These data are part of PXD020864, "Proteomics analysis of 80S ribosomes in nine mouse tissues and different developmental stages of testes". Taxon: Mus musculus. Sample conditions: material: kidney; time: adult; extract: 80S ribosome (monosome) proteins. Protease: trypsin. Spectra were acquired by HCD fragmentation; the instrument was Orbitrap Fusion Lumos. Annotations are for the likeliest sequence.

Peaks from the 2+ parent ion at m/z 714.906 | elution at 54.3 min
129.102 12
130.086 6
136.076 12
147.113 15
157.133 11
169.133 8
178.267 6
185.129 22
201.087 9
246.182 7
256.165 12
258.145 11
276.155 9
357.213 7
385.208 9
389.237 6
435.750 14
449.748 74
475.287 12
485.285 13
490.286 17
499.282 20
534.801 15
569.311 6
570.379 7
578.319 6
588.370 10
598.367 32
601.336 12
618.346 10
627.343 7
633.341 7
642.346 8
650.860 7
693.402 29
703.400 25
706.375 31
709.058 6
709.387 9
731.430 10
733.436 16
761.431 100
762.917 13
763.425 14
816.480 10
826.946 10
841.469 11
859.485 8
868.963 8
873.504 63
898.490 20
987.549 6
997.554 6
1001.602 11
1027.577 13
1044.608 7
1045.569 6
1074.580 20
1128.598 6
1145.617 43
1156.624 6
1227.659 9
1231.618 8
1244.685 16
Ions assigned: 147.113 = y1 +K, 246.182 = y2 +V, 475.287 = y4 +TQ, 588.370 = y5 +L, 703.400 = y6 +D, 816.480 = y7 +I, 873.504 = y8 +G, 1044.608 = y9 +K[+43.0058], 1244.685 = y11 +AE, 185.129 = b2 +LA, 256.165 = b3 +A, 385.208 = b4 +E, 129.102 = y1-18, 130.086 = y1-17, 357.213 = y3-17, 1027.577 = y9-17, 1156.624 = y10-17, 578.319 = y10-18^2, 1227.659 = y11-17, 709.387 = b7-17, 633.341 = b12-17^2, 157.133 = a2
Shortlist:
  LAAEK[+43.0058]GIDLTQVK (0.90)
Elemental formula: C62H109N17O21 | Matched intensity: 30% | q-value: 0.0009 | Taxon: Mus musculus | Precursor neutral mass: 1427.797 Da